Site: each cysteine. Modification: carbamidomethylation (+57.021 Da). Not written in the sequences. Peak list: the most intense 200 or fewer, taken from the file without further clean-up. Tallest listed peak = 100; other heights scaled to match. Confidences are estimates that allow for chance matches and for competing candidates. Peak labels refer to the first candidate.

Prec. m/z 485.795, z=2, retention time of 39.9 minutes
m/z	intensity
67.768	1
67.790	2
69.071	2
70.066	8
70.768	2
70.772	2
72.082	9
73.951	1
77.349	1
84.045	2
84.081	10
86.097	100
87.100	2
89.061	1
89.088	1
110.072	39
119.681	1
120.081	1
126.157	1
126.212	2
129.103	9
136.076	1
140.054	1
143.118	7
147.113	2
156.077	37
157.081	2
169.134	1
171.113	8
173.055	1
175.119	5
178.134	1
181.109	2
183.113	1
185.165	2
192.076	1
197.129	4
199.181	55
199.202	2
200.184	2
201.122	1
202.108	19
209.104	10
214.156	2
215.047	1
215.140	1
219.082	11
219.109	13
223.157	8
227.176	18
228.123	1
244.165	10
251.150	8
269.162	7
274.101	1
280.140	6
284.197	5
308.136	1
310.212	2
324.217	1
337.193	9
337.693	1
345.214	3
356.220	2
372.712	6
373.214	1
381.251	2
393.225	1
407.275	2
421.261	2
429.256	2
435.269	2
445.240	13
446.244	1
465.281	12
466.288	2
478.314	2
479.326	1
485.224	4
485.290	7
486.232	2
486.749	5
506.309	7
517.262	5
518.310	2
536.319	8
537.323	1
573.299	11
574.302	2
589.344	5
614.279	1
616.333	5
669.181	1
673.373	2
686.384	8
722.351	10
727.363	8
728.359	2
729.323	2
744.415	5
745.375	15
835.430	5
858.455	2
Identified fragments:
156.077 → y1
269.162 → y2
465.281 → y4
536.319 → y5
673.373 → y6
337.193 → y6²⁺
744.415 → y7
372.712 → y7²⁺
429.256 → y8²⁺
227.176 → b2
435.269 → b4
506.309 → b5
251.150 → y2-H2O
199.181 → a2
407.275 → a4
478.314 → a5
169.134 → int(PV-CO)
181.109 → int(AH-CO)
197.129 → int(PV)
209.104 → int(AH)
280.140 → int(AHA)
310.212 → int(PVL)
381.251 → int(APVL)
393.225 → int(IAHA)
70.066 → imm(P)
72.082 → imm(V)
86.097 → imm(L/I)
110.072 → imm(H)
87.100 → imm(L/I) isotope
157.081 → y1 isotope
200.184 → a2 isotope
337.693 → y6²⁺ isotope
373.214 → y7²⁺ isotope
466.288 → y4 isotope
537.323 → y5 isotope
Match: IIAHAPVLH, 99%
Formula: C46H75N13O10 | Calculated monoisotopic mass: 969.5760 Da | Protein: GEO11286p1 (CG7072, Q5U126) | Location: 116-124 | Protein's organism: Drosophila melanogaster | Observed mass: 969.575 Da | Termini: one end was not made by the enzyme | Order taken from the database: P6-V7

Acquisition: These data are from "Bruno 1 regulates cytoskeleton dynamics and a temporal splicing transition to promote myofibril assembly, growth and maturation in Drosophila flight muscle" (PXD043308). Source species: Drosophila melanogaster. Conditions of this sample: material: flight muscle. Digestion was done with trypsin. Acquired on Q Exactive HF with HCD.